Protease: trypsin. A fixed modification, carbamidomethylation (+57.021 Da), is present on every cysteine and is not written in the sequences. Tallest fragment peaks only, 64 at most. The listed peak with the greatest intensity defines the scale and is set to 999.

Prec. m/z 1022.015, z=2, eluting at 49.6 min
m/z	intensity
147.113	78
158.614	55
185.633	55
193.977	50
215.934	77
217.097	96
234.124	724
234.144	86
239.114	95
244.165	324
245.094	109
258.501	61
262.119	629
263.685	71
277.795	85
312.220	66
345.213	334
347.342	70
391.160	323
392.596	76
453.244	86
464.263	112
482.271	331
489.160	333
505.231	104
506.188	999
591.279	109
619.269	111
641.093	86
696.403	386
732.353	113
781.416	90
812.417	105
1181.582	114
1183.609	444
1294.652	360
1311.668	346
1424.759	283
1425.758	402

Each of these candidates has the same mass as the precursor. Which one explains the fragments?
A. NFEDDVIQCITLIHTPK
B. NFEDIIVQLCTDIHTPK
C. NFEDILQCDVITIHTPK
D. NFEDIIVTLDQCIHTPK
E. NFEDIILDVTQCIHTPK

Pick C, NFEDILQCDVITIHTPK. Counting the matched b and y ions gives 7 for A, 11 for B, 13 for C, 11 for D and 11 for E.

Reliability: 0.99
Matched peaks:
y1: 147.113
a2: 234.124
HT internal: 239.114
y2: 244.165
b2-NH3: 245.094
b2: 262.119
y3: 345.213
b3: 391.160
TIHT internal: 453.244
y4-H2O: 464.263
y4: 482.271
b4-NH3: 489.160
FEDI internal: 505.231
b4: 506.188
a5: 591.279
b5: 619.269
y6: 696.403
b6: 732.353
y10: 1183.609
y11-NH3: 1294.652
y11: 1311.668
y12: 1424.759
y12 isotope: 1425.758